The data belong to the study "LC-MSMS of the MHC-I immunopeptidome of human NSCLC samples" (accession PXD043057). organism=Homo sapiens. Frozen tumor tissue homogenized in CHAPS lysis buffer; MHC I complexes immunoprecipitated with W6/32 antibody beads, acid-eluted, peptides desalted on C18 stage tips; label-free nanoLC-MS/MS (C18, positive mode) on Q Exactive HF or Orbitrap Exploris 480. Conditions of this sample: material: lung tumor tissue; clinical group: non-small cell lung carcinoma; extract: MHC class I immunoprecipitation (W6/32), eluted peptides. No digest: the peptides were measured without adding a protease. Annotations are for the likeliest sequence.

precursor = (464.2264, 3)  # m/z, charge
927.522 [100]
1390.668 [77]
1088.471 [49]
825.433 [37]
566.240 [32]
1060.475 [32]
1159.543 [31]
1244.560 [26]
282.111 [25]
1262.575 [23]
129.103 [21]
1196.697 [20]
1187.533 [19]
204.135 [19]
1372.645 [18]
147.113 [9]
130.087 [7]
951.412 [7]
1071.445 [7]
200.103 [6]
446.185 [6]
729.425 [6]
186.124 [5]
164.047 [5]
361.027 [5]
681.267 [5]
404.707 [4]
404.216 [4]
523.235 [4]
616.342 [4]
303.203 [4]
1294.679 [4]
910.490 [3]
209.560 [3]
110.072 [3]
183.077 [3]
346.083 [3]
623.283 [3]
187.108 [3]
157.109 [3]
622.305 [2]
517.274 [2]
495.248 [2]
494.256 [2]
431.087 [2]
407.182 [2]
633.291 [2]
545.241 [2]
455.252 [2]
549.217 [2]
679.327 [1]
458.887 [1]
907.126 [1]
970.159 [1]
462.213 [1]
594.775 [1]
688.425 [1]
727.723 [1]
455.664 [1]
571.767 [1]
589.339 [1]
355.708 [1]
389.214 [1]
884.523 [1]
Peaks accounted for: imm. H (110.07), y1-H2O (129.10), y1-NH3 (130.09), y1 (147.11), y2-H2O (186.12), y2-NH3 (187.11), y2 (204.14), y3 (303.20), y6²⁺ (355.71), y7-H2O²⁺ (404.22), y7-NH3²⁺ (404.71), int(DRNH) (523.24), b4-NH3 (549.22), b4 (566.24), b5 (681.27), y7 (825.43), b7 (951.41), a8 (1060.48), b8-NH3 (1071.45), b8 (1088.47), a9 (1159.54), b9 (1187.53), b10 (1244.56), precursor (1390.67)
Putative peptide: RMYDDRNHVGK - almost certain
Molecular formula: C57H91N21O18S | Monoisotopic mass: 1389.6572 Da | Matched intensity: 60% | Source protein: Cyclin-D-binding Myb-like transcription factor 1 (DMTF1, Q9Y222) | Protein positions: 216-226